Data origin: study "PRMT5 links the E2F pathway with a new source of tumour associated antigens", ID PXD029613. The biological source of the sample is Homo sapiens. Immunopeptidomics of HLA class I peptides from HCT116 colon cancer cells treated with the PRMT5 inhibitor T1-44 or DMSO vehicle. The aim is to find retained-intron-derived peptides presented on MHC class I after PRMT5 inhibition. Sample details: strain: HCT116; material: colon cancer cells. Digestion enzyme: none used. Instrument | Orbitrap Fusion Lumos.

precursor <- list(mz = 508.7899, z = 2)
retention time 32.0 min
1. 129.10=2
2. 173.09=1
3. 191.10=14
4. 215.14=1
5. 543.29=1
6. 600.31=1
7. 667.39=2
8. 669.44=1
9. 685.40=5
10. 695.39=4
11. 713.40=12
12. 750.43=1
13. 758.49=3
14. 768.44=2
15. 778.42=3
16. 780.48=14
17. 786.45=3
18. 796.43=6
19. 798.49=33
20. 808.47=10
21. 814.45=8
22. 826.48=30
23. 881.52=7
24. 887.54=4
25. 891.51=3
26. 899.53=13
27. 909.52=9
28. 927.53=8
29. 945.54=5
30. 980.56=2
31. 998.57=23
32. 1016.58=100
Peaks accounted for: 191.10 = y(2) +TA | 758.49 = y(7) | 887.54 = y(8) +E | 543.29 = b(4) | 600.31 = b(5) +G | 713.40 = b(6) +L | 826.48 = b(7) +I | 927.53 = b(8) +T | 173.09 = y(2)-H2O | 695.39 = b(6)-H2O | 808.47 = b(7)-H2O | 909.52 = b(8)-H2O | 685.40 = a(6) | 798.49 = a(7) | 899.53 = a(8) | 1016.58 = precursor
Candidate: EERKGLITA (0.99)
Modified residues: none
Error: -0.9 ppm
Intensity explained: 74%
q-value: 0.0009
Protein: Polypeptide N-acetylgalactosaminyltransferase 6 (GALNT6, Q8NCL4)
Protein positions: 244-252
Organism: Homo sapiens